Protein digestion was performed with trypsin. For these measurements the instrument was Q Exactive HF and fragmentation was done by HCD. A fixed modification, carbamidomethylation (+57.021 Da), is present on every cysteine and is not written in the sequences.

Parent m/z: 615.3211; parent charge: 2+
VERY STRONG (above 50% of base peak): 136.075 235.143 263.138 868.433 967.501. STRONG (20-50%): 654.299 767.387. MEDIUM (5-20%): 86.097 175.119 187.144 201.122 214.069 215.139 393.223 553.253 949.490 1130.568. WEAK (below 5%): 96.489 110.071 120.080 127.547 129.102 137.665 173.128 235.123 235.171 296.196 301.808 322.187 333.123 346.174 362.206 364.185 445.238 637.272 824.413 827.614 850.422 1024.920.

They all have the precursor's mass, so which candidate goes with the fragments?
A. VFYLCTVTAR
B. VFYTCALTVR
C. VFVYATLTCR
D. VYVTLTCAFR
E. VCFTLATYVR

The answer is VYVTLTCAFR, option D.

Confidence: near certain
Ion assignments: 86.097 L/I immonium, 120.080 F immonium, 136.075 Y immonium, 173.128 internal VT-CO, 175.119 y1, 187.144 internal TL-CO, 201.122 internal VT, 215.139 internal TL, 235.143 a2, 263.138 b2, 322.187 y2, 333.123 internal TCA, 346.174 internal YVT-H2O, 362.206 b3, 364.185 internal YVT, 393.223 y3, 445.238 b4-H2O, 553.253 y4, 637.272 y5-NH3, 654.299 y5, 767.387 y6, 850.422 y7-H2O, 868.433 y7, 949.490 y8-H2O, 967.501 y8, 1130.568 y9